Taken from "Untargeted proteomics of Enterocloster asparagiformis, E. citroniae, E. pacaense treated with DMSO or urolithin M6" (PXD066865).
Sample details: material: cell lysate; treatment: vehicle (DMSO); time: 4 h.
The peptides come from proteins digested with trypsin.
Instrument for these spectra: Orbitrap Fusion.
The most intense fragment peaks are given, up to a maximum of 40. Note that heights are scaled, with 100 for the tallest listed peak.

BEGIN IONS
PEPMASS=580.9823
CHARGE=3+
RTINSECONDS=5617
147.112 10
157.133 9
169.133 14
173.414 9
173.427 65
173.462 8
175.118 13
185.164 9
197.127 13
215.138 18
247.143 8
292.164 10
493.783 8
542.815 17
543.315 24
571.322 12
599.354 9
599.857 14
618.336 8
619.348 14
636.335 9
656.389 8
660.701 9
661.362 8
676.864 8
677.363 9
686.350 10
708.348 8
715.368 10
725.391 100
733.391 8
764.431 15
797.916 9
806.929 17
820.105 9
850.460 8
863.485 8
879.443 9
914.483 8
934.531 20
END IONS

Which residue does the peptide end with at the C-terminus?
The residue is lysine (K).

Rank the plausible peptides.
KYPN[Deamidated]GFVAVKDFNLK
Estimated confidence: very high, 98%
Other contenders: none in contention

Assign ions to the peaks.
147.112 → y1
247.143 → internal-FV
292.164 → b2
618.336 → y5-H2O
619.348 → y11++
636.335 → y5
676.864 → y12++
677.363 → y12++ isotope
708.348 → b6
725.391 → y13++
764.431 → y6
797.916 → b14++
806.929 → y14++
863.485 → y7
934.531 → y8